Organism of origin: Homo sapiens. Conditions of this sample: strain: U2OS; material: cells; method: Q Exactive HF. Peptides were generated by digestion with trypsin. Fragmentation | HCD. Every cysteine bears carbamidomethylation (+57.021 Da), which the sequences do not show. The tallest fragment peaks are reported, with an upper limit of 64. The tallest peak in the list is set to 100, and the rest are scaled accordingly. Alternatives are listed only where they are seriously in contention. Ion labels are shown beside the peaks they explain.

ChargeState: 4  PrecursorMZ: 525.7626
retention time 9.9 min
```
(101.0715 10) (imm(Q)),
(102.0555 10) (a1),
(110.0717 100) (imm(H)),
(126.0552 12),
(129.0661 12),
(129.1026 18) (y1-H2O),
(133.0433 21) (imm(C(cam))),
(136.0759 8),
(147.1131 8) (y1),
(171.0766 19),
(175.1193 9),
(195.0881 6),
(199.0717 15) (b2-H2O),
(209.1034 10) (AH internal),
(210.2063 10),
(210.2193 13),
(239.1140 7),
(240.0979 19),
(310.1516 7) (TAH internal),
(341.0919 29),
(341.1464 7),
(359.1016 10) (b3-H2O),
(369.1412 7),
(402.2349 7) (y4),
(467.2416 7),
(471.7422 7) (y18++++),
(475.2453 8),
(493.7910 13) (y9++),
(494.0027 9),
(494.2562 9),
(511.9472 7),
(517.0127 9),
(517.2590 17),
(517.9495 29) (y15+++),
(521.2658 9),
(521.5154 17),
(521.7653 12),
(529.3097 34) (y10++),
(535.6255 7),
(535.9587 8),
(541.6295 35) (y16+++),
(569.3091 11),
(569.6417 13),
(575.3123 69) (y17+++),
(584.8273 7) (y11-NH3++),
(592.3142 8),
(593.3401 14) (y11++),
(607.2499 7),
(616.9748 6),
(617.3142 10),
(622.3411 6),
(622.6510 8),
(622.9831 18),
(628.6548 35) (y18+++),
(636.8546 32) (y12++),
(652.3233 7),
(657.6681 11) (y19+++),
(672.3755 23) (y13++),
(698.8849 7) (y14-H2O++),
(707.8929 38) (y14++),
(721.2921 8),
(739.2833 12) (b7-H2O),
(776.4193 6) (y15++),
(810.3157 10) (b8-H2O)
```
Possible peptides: {"ESCTAHAASQAATQRKPGTK": 0.99}
Mods: only the fixed ones
Molecular formula: C84H142N30O31S
Calculated mass: 2099.0178 Da
Mass error: +1.7 ppm
Backbone bonds with an ion: 13 of 19
Protein match: G2 and S phase-expressed protein 1 (GTSE1, Q9NYZ3)
Protein positions: 215-234
Protein's organism: Homo sapiens
Observed mass: 2099.021 Da
Order taken from the database: A12-K16, P17-T19